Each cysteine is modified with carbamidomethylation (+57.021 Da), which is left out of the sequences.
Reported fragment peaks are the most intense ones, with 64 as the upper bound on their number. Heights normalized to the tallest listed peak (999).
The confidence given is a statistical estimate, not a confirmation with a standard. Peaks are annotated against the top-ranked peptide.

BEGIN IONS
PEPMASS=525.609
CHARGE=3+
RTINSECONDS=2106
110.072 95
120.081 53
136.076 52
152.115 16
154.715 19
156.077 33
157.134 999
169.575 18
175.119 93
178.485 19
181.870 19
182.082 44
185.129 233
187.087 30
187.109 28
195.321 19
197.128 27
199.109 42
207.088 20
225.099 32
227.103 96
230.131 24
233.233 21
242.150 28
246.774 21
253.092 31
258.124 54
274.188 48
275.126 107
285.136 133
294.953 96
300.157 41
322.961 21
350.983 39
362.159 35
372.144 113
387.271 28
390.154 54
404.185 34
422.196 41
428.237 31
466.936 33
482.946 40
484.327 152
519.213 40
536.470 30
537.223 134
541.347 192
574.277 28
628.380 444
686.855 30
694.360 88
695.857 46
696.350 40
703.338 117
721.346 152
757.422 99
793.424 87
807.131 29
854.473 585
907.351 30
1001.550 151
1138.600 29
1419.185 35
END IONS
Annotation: 157.134 [a2], 854.473 [y8], 628.380 [y6], 185.129 [b2], 541.347 [y5], 484.327 [y4], 721.346 [b6], 1001.550 [y9], 537.223 [internal N(deam)HHF], 285.136 [internal HF], 703.338 [b6-H2O], 275.126 [internal HH], 757.422 [y7], 227.103 [internal PE], 110.072 [Imm-H], 175.119 [y1], 390.154 [internal N(deam)HH], 120.081 [Imm-F], 274.188 [y2], 695.857 [y12++], 199.109 [internal PE-CO], 300.157 [b3], 422.196 [internal HHF], 225.099 [internal N(deam)H-CO], 253.092 [internal N(deam)H], 686.855 [y12-H2O++], 1138.600 [y10], 574.277 [b5], 387.271 [y3]
First choice: ALN(deam)HHFPESGPIVR
Probability correct: 99%
PTMs: deamidation on N3 | Explained intensity: 77% | Bonds covered: 12 of 13 | Protein: TERF1-interacting nuclear factor 2 (TINF2, Q9BSI4) | Stretches of unproven order: A1-L2

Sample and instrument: The sample is from Homo sapiens. Digestion protease: trypsin. Fragmentation: HCD.